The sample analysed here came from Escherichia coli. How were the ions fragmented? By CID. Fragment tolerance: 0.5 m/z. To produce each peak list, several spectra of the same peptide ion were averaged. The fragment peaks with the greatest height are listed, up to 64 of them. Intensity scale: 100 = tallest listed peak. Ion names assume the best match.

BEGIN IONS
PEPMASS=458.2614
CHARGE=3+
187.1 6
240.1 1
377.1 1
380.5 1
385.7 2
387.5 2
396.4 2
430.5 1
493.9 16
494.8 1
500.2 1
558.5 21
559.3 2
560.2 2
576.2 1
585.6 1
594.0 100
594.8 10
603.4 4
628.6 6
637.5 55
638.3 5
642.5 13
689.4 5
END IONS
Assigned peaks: y5 = 603.4 | y8 2+ +LNR = 493.9 | y9 2+ +E = 558.5 | y10 2+ +A = 594.0 | y10 3+ = 396.4 | y11 2+ +S = 637.5 | b2 +VS = 187.1 | y11-H2O 2+ = 628.6
Interpretation: VSAELNRPFAIR
Est. probability: 0.99
Modified residues: none; Chemical formula: C61H101N19O17; Share of listed intensity explained: 81%; Species: Escherichia coli